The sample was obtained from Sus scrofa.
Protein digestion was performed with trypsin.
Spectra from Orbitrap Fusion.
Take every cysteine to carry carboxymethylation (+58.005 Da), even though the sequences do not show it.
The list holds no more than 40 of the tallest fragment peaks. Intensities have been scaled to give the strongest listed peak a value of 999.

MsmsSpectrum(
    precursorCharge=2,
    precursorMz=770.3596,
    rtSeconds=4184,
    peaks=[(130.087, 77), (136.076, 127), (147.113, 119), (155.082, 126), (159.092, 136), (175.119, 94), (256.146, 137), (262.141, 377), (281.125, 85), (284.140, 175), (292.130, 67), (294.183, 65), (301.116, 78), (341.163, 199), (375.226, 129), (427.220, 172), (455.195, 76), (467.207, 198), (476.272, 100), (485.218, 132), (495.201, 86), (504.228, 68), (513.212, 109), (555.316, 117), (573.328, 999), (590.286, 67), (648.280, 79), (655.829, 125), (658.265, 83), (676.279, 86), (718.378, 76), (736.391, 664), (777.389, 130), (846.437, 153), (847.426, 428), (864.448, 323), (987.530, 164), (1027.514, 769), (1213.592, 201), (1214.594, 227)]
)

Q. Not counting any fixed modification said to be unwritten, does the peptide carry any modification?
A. No, none to report.

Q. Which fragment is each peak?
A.
- 573.33: y5
- 1027.51: y8
- 736.39: y6
- 847.43: y7-NH3
- 262.14: y2
- 864.45: y7
- 1214.59: y9 M+1
- 1213.59: y9
- 341.16: int. GPW
- 284.14: int. PW
- 427.22: int. PTID
- 846.44: y7-H2O
- 256.15: int. PW-CO
- 159.09: imm(W)
- 485.22: a5
- 375.23: y3
- 136.08: imm(Y)
- 155.08: int. GP
- 655.83: y10++
- 147.11: y1
- 555.32: y5-H2O
- 513.21: b5
- 476.27: y4
- 495.20: b5-H2O
- 676.28: b6
- 658.27: b6-H2O
- 648.28: a6
- 130.09: y1-NH3
- 455.20: int. YQY
- 718.38: y6-H2O
- 504.23: int. GPWY
- 292.13: int. YQ

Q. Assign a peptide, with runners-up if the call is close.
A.
  GDGPWYQYPTIDK 99%

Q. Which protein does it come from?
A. NADH dehydrogenase [ubiquinone] 1 beta subcomplex subunit 5, mitochondrial (NDUFB5, A0A8D0U647), residues 164 to 176.